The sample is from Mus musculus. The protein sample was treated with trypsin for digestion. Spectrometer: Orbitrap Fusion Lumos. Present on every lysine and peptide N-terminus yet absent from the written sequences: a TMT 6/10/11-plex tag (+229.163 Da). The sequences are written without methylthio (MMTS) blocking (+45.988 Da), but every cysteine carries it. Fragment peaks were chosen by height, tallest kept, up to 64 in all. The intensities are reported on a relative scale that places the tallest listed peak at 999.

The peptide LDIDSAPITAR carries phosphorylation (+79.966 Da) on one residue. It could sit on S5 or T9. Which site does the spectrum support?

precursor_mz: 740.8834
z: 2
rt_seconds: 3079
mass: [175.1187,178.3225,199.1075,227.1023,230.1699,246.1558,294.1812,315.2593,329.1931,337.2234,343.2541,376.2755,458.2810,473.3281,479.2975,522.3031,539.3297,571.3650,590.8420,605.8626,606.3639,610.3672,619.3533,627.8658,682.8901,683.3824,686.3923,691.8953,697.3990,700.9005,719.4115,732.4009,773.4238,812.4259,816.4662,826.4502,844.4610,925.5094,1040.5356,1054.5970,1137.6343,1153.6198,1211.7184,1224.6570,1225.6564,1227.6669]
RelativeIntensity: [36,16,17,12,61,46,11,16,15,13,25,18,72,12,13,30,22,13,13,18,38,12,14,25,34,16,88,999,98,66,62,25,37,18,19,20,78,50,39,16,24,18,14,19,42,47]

Ion evidence (b5 at 773.4238, b6 at 844.4610 and b8 at 1054.5970) fits T9, not S5. Modified at T9: LDIDSAPIT[+79.9663]AR.

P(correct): 0.99
Labelled peaks: 175.12 = y1, 246.16 = y2, 343.25 = b1, 458.28 = b2, 571.37 = b3, 686.39 = b4, 773.42 = b5, 844.46 = b6, 1054.60 = b8, 329.19 = y3-98, 539.33 = y5-98, 610.37 = y6-98, 697.40 = y7-98, 812.43 = y8-98, 925.51 = y9-98, 1040.54 = y10-98, 826.45 = b6-18, 1137.63 = b9-98, 315.26 = a1, 816.47 = a6, 691.90 = precursor-98^2, 230.17 = cleaved tag